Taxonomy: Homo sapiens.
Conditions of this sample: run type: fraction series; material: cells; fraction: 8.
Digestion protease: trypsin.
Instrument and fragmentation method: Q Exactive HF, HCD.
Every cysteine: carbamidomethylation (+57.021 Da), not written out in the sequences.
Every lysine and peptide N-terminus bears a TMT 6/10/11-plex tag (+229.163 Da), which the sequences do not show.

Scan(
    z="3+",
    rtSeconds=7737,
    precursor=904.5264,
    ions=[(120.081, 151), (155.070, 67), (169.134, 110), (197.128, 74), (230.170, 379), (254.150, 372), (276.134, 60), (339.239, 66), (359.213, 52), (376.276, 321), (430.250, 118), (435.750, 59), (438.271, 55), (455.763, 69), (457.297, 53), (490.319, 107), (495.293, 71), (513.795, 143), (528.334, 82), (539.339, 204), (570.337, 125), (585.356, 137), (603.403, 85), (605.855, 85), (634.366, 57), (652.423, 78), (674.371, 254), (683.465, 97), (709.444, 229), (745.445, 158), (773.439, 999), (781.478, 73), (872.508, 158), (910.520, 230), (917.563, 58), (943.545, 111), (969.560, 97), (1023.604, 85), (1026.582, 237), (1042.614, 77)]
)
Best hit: EAPFVPVGIAGFAAIVAYGLYK
How sure: 99%
Elemental formula: C127[13C]8H205N25[15N]2O31
Calculated mass: 2710.5504 Da
Error: +2.6 ppm
Cleavages seen: 13 of 21
Peak labels: 376.276 y1; 539.339 y2; 652.423 y3; 709.444 y4; 872.508 y5; 943.545 y6; 1042.614 y7; 359.213 b1; 430.250 b2; 674.371 b4; 773.439 b5; 969.560 b7; 1026.582 b8; 745.445 a5; 169.134 int(VP-CO); 197.128 int(VP); 254.150 int(PVG); 276.134 int(AGF); 438.271 int(PVGIA); 495.293 int(PVGIAG); 120.081 imm(F); 230.170 whole tag